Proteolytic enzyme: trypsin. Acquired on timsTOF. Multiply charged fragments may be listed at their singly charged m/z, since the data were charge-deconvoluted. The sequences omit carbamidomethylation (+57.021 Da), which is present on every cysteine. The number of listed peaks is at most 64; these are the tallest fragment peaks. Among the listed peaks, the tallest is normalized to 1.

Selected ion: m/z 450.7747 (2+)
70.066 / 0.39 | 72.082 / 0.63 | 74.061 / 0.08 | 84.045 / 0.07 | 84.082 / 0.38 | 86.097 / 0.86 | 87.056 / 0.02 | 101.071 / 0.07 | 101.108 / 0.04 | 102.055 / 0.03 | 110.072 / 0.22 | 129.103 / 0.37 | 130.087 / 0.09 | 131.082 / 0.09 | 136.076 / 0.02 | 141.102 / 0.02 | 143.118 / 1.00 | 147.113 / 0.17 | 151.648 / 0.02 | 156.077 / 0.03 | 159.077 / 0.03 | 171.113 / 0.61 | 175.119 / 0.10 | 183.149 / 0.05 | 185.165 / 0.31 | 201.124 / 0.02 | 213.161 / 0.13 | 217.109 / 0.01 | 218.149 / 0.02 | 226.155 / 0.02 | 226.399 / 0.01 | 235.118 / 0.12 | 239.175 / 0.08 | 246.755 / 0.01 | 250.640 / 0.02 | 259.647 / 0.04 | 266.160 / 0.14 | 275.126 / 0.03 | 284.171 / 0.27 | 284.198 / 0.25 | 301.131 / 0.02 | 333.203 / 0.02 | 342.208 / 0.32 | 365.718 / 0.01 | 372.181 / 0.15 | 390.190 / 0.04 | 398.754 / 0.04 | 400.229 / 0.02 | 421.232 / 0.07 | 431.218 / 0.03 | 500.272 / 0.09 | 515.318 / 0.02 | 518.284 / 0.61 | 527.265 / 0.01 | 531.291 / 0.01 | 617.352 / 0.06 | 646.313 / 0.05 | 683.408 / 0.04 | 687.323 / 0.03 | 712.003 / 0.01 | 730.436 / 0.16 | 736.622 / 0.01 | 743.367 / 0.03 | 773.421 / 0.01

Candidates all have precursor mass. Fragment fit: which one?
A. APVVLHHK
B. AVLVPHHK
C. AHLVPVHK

AVLVPHHK, choice B. b and y ions matched: 3 for A, 10 for B and 2 for C.

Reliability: high
Fragment assignments: y1 147.113; y2 284.171; y3 421.232; y4 518.284; y4++ 259.647; y5 617.352; y6 730.436; y6++ 365.718; b2 171.113; b3 284.198; y1-H2O 129.103; y1-NH3 130.087; y2-H2O 266.160; y4-H2O 500.272; a2 143.118; internal VL-CO 185.165; internal VL 213.161; internal PH 235.118; internal HH 275.126; internal PHH 372.181; P immonium 70.066; V immonium 72.082; K-NH3 immonium 84.082; L/I immonium 86.097; K immonium 101.108; H immonium 110.072